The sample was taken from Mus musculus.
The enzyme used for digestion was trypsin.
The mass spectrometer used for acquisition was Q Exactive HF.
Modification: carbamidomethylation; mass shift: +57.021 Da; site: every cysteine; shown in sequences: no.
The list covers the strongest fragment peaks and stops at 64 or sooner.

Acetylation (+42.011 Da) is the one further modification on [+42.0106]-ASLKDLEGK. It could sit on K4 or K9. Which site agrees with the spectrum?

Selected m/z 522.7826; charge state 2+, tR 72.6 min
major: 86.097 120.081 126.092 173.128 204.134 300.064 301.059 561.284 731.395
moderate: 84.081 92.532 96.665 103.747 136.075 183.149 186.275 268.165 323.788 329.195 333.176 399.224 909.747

Judged by y2 at 204.134, y3 at 333.176 and y5 at 561.284, the fit is to K4 and not to K9. K4 bears the modification, and the peptide is [+42.0106]-ASLK[+42.0106]DLEGK.

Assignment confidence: 0.99
Explained peaks:
- 204.134: y2
- 333.176: y3
- 561.284: y5
- 731.395: y6
- 399.224: internal-LK[+42.0106]D
- 84.081: Imm-K-17
- 86.097: Imm-L/I
- 126.092: Imm-K(ac)-17